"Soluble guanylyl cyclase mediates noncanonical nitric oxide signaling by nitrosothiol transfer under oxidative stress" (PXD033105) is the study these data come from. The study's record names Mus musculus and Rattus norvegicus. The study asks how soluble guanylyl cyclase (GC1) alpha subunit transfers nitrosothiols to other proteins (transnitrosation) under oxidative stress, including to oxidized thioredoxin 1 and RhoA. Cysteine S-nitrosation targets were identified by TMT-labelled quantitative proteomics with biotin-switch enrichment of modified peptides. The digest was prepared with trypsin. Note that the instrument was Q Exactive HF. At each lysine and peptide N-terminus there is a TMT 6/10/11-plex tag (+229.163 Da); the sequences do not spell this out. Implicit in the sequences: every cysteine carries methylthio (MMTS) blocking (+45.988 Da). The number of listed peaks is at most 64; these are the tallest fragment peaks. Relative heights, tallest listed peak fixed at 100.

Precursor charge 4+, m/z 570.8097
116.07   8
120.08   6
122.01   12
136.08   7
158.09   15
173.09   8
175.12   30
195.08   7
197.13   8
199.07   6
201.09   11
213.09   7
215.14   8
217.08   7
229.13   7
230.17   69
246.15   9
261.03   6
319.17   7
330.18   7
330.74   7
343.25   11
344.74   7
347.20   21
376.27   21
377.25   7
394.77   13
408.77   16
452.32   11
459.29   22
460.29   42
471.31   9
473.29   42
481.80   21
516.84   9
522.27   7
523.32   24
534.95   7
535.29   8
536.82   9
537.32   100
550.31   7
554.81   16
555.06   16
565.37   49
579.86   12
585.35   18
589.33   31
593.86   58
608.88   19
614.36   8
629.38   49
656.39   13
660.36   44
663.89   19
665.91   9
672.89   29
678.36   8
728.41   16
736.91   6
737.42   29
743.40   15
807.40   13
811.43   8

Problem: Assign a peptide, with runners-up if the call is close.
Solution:
#1 KTQEQLASEM[+15.9949]AELTAR, probability 99%

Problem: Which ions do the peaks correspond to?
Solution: y1-NH3 = 158.09 | TA internal = 173.09 | y1 = 175.12 | LT-H2O internal = 197.13 | SE-H2O internal = 199.07 | AE internal = 201.09 | LT internal = 215.14 | SE internal = 217.08 | y2-NH3 = 229.13 | intact tag = 230.17 | y2 = 246.15 | y3-NH3 = 330.18 | b2²⁺ = 344.74 | y3 = 347.20 | b3²⁺ = 408.77 | y4 = 460.29 | b4²⁺ = 473.29 | b5²⁺ = 537.32 | precursor-CH4SO⁴⁺ = 554.81 | precursor-CH4SO⁴⁺ M+1 = 555.06 | b6-NH3²⁺ = 585.35 | y5 = 589.33 | b6²⁺ = 593.86 | b7²⁺ = 629.38 | y6 = 660.36 | b8-H2O²⁺ = 663.89 | b8²⁺ = 672.89 | b9-H2O²⁺ = 728.41 | b9²⁺ = 737.42 | y7-CH4SO = 743.40 | y7 = 807.40